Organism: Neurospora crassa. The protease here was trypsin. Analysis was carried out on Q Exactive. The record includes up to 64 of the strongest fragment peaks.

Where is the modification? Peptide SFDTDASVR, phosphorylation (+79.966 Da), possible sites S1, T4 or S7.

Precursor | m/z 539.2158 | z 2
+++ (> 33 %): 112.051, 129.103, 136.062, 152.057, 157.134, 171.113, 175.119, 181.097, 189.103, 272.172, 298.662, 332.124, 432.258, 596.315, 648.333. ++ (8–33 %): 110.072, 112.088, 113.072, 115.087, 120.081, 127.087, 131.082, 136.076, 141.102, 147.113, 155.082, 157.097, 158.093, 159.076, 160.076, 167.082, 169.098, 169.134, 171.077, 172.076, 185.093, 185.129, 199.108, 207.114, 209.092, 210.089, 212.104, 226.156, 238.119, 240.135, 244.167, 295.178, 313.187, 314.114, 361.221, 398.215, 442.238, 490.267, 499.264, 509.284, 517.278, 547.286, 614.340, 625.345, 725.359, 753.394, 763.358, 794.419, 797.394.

Agreement with y6 at 648.333 and y7 at 763.358 is found for S1 but not for T4. Placement on S1 fits y4 at 432.258, y5 at 547.286 and y6 at 648.333; placement on S7 does not. The site is S1: S[+79.9663]FDTDASVR.

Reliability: confident, 99%
Assigned peaks:
175.12	y1
332.12	b3-H3PO4
432.26	y4
648.33	y6
120.08	immonium F
547.29	y5
763.36	y7
361.22	y3
158.09	y1-NH3
112.09	immonium R-NH3